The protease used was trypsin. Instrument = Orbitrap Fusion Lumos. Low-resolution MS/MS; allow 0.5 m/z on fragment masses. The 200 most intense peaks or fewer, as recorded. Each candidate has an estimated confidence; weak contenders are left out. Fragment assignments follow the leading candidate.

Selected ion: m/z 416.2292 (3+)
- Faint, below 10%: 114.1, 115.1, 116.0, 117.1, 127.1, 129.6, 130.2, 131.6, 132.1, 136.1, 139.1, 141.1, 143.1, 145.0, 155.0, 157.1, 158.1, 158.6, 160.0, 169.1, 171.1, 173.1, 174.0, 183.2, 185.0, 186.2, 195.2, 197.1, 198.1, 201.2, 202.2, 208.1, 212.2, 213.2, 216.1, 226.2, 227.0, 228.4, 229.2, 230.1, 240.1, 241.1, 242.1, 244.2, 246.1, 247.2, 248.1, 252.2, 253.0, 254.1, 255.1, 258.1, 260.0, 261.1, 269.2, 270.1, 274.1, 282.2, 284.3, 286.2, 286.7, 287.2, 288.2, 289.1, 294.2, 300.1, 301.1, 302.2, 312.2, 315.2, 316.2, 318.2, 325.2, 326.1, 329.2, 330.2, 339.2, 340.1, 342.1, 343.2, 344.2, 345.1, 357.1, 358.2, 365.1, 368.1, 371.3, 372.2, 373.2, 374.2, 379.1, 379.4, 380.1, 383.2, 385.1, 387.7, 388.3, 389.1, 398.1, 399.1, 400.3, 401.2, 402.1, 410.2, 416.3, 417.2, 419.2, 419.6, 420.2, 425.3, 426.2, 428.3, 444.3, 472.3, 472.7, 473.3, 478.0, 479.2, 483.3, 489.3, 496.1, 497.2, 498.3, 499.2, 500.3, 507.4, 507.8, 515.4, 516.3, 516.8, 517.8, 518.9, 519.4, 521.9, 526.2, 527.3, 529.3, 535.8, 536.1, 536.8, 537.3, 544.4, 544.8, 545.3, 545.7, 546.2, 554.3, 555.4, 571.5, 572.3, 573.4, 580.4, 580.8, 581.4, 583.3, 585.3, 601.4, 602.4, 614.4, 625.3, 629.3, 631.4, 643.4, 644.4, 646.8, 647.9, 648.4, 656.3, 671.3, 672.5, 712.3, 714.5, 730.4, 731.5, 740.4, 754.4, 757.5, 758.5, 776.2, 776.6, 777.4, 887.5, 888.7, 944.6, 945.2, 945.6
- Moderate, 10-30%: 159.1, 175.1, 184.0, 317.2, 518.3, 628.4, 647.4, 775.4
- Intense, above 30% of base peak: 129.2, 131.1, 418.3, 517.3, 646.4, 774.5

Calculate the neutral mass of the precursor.
1245.666 Da, calculated as (m/z − 1.00728) × 3.

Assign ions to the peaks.
131.1 → a2
159.1 → b2
175.1 → y1
198.1 → b3-H2O
216.1 → b3
246.1 → y2
317.2 → y3
342.1 → b5-H2O
387.7 → y7 2+
418.3 → y4
419.2 → y4 isotope
517.3 → y5
628.4 → y6-H2O
646.4 → y6
730.4 → b8
774.5 → y7
775.4 → y7 isotope
887.5 → y8
944.6 → y9

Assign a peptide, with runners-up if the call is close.
SAGSGLKEVTAAR
Estimated confidence: high

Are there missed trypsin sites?
Yes: after K7 (1 in all).